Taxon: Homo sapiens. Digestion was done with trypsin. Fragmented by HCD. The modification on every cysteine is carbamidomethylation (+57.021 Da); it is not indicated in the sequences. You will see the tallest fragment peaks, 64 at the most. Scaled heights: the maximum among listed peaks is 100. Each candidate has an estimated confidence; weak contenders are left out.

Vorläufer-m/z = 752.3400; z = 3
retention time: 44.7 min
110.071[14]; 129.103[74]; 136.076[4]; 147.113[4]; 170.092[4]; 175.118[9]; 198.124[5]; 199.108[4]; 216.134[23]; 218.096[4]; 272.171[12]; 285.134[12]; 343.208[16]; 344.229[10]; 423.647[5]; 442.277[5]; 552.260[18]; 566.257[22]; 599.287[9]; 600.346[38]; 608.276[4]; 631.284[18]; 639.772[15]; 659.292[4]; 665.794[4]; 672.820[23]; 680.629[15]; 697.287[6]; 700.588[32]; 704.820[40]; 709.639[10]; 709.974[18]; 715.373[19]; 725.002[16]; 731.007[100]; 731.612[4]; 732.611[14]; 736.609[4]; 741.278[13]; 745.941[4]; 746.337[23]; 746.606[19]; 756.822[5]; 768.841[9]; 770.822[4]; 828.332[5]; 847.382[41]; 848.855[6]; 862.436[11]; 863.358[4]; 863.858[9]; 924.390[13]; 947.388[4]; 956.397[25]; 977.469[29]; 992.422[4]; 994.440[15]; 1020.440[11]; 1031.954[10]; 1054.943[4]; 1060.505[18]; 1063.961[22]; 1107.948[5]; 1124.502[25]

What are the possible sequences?
KSKGESDDFHM[Oxidation]DFDSAVAPR (99%)

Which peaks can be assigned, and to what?
ion	m/z
imm H	110.071
y1	175.118
b2-18	198.124
b2-17	199.108
b2	216.134
y2	272.171
int(FH)	285.134
y3	343.208
b3	344.229
y4	442.277
b10^2	566.257
y11-64^2	599.287
y6	600.346
y11^2	631.284
b11^2	639.772
y12-64^2	672.820
y18^3	680.629
b12^2	697.287
y12^2	704.820
y19^3	709.639
y19^3+i	709.974
y7	715.373
precursor-64^3	731.007
precursor-18^3	746.337
b13^2	770.822
b14^2	828.332
b8	847.382
y8	862.436
y15^2	863.358
y17-64^2	924.390
y17-18^2	947.388
y17^2	956.397
y9	977.469
b18^2	992.422
b9	994.440
y18^2	1020.440
y19-64^2	1031.954
y19-18^2	1054.943
y10-64	1060.505
y19^2	1063.961
y10	1124.502